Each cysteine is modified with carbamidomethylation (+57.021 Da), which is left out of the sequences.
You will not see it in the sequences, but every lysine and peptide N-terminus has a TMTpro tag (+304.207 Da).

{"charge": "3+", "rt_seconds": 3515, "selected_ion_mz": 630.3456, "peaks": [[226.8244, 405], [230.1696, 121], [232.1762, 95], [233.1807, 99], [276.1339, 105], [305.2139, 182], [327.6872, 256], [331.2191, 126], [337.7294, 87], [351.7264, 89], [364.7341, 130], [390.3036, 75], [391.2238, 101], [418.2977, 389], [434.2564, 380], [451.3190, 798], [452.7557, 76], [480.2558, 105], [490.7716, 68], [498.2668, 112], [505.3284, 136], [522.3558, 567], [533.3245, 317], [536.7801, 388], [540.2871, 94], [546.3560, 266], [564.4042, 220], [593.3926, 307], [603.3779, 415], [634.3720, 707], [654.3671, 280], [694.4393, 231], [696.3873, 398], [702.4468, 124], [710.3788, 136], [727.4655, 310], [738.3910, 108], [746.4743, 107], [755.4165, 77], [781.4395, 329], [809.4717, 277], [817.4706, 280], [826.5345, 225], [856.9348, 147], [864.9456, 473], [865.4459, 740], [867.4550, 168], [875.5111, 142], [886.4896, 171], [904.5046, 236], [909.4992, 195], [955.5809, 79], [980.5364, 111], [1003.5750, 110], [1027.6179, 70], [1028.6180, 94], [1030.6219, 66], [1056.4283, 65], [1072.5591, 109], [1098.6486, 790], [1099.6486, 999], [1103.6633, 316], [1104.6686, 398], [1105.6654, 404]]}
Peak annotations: y2 (331.2191), y5 (654.3671), y5 2+ (327.6872), y6 (755.4165), y9 (1072.5591), y9 2+ (536.7801), b1 (418.2977), b2 (546.3560), b3 (603.3779), b4 (702.4468), b5 (817.4706), b6 (904.5046), b7 (1003.5750), y4-NH3 (540.2871), y6-NH3 (738.3910), b6-H2O (886.4896), a1 (390.3036), internal-PPER (480.2558), cleaved tag (305.2139)
Candidate: LQGVDSVMTPPERR
ID confidence: 0.99
Formula: C74[13C]7H138N22[15N]2O25S | Explained intensity: 24% | Bond coverage: 10 of 13 | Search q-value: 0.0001

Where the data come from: Proteins were cut into peptides with trypsin. The instrument in this experiment was Orbitrap Fusion Lumos.